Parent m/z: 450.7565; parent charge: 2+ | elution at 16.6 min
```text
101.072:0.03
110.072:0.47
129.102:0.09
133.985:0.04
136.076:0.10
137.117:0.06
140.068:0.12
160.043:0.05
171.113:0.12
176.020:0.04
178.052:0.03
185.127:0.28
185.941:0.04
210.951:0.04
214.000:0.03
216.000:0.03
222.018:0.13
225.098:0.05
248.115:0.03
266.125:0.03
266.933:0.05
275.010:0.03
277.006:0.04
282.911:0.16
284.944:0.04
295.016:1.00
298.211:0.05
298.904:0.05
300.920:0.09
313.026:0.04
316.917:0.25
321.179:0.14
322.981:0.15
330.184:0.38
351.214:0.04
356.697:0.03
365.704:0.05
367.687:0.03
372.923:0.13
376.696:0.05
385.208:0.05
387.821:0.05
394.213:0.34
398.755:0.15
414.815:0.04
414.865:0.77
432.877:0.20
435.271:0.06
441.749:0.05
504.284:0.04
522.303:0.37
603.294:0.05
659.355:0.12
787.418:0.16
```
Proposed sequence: IGAHSHIR[+10.0083] (very strong)
Matched intensity: 39% | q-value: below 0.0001 | Protein: RuvB-like 2 (RUVBL2, Q9Y230) | Position in protein: 22-29 | Measured neutral mass: 899.498 Da | Residues whose order the peaks leave open: none
Peak labels: 185.127 (y1); 298.211 (y2); 435.271 (y3); 522.303 (y4); 659.355 (y5); 330.184 (y5²⁺); 365.704 (y6²⁺); 787.418 (y7); 394.213 (y7²⁺); 171.113 (b2); 603.294 (b6); 321.179 (y5-H2O²⁺); 356.697 (y6-H2O²⁺); 385.208 (y7-H2O²⁺); 441.749 (precursor-H2O²⁺); 266.125 (int(GAH)); 110.072 (imm H)

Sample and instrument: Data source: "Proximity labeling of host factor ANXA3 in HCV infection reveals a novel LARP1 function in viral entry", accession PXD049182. The sample: organism: Homo sapiens; hepatitis C virus; strain: Huh7.5; material: cell lysate streptavidin pull-down; extract: biotinylated proteins, streptavidin enrichment, in-gel trypsin digest. The peptides come from proteins digested with trypsin. The instrument in this experiment was Q Exactive; ions were fragmented by HCD.